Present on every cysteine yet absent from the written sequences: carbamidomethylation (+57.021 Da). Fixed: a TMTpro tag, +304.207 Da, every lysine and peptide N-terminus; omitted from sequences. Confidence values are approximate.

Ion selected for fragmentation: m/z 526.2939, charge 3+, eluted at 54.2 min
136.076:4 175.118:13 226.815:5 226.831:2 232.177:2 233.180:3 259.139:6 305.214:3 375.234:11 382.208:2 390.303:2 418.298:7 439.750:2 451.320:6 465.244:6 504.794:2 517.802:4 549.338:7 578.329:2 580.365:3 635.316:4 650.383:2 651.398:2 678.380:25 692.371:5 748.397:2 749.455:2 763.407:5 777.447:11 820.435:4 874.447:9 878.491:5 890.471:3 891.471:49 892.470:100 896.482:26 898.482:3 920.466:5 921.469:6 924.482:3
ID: CLNAYAEK
Confidence: 90%
Modifications: only the fixed ones
Monoisotopic mass: 1575.8576 Da
Precursor mass error: +1.4 ppm
Explained intensity: 10%
Cleavages seen: 7 of 7
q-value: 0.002
Taxon: Bdellovibrio bacteriovorus
Measured neutral mass: 1575.860 Da
Annotation: y1 at 451.32 | y2 at 580.37 | y3 at 651.40 | b1 at 465.24 | b2 at 578.33 | b3 at 692.37 | b4 at 763.41 | Y immonium at 136.08 | whole tag at 305.21

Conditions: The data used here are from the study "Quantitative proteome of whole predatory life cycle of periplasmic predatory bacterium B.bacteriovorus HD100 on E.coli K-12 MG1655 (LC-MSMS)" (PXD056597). The sample was prepared from Bdellovibrio bacteriovorus HD100. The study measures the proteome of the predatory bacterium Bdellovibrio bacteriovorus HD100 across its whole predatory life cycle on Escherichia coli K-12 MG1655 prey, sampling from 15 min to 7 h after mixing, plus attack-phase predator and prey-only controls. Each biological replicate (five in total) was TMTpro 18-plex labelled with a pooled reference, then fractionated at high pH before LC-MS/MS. Sample conditions: strain: HD100 and K-12 MG1655; material: cell pellet; genotype: wild type; medium: Ca/HEPES buffer. enzyme=trypsin. Instrument for these spectra: Orbitrap Fusion Lumos.